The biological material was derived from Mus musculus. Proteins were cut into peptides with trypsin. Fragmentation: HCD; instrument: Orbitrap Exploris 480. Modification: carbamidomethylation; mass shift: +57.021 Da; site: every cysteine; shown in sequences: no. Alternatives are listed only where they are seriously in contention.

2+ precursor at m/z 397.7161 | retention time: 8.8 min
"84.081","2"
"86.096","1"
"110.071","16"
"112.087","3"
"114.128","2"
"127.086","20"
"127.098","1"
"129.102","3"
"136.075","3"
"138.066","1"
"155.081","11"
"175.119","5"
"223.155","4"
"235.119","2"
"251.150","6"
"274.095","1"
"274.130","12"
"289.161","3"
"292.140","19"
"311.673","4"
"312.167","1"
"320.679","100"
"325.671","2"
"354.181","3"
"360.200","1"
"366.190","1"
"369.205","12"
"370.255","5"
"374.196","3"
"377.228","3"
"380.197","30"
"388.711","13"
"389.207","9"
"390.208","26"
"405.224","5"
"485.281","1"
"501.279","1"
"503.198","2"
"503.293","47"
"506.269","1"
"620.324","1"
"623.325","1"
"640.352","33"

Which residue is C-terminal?
The residue is arginine (R).

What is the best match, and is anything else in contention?
GPHLTNR (very high, 99%)

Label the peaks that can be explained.
86.10 immonium L/I | 110.07 immonium H | 112.09 immonium R-17 | 127.09 a2 | 155.08 b2 | 175.12 y1 | 223.16 internal HL-28 | 235.12 internal PH | 251.15 internal HL | 274.13 b3-18 | 289.16 y2 | 292.14 b3 | 311.67 y5-18(2+) | 312.17 y5-17(2+) | 320.68 y5(2+) | 360.20 y6-18(2+) | 369.21 y6(2+) | 377.23 a4 | 388.71 precursor-18(2+) | 389.21 precursor-17(2+) | 390.21 y3 | 405.22 b4 | 485.28 y4-18 | 503.29 y4 | 506.27 b5 | 623.33 y5-17 | 640.35 y5

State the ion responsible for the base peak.
The signal at m/z 320.679 corresponds to y5(2+), namely the last 5 residues (HLTNR), charge 2+.

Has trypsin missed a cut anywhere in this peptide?
It has none.